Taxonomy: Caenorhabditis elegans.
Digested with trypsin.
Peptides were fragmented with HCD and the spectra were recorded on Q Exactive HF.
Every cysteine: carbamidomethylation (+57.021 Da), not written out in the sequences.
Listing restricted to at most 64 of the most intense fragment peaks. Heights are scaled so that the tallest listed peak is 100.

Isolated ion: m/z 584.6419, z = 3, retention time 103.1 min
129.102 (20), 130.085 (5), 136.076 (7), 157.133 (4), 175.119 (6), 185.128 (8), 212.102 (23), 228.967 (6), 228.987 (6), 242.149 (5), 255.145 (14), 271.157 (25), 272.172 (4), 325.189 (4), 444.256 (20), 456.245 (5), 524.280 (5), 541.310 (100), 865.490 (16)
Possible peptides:
#1 LAGVDVSNMPNIPTAPR, high
Mods: none; Share of listed intensity explained: 85%; Bonds covered: 8 of 16; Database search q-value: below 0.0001; Source protein: Probable glycylpeptide N-tetradecanoyltransferase (nmt-1, P46548); Protein positions: 40-56; Protein's organism: Caenorhabditis elegans; Stretches of unproven order: L1-A2, V4-D5, V6-M9, P10-I12, T14-A15
Peak labels: a2 157.133 | y1 175.119 | b2 185.128 | int PN 212.102 | b3 242.149 | y2-NH3 255.145 | y5^2 271.157 | y2 272.172 | int PNI 325.189 | y4 444.256 | b5 456.245 | y5-NH3 524.280 | y5 541.310 | y8 865.490